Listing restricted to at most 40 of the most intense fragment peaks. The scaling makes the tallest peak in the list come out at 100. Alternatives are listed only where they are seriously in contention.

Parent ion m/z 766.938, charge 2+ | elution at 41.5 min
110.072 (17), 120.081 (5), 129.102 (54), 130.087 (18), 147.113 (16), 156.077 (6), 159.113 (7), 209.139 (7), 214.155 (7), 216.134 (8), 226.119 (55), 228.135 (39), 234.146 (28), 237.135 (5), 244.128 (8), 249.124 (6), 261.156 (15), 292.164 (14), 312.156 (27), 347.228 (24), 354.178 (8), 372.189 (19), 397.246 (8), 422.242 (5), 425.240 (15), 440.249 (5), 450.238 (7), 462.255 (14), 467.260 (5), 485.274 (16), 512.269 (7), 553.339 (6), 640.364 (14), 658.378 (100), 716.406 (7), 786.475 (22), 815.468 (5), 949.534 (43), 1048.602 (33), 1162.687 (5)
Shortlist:
* GSVQIVYKPVDLSK [very strong, 99%]
Modified residues: none | Theoretical neutral mass: 1531.8610 Da | Intensity explained: 83% | From protein: Microtubule-associated protein tau (MAPT, P10636) | Residues: 621-634 | Organism: Homo sapiens | Observed mass: 1531.861 Da | Stretches of unproven order: G1-V3, P9-V10
Ion assignments: 129.102 y1-H2O, 130.087 y1-NH3, 147.113 y1, 216.134 a3, 226.119 b3-H2O, 228.135 int(VQ), 234.146 y2, 244.128 b3, 292.164 int(YK), 312.156 int(PVD), 347.228 y3, 354.178 b4-H2O, 372.189 b4, 425.240 int(PVDL), 440.249 int(KPVD), 462.255 y4, 467.260 b5-H2O, 485.274 b5, 512.269 int(PVDLS), 640.364 y6-H2O, 658.378 y6, 786.475 y7, 949.534 y8, 1048.602 y9

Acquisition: organism=Homo sapiens. MS2 fragmentation method: HCD.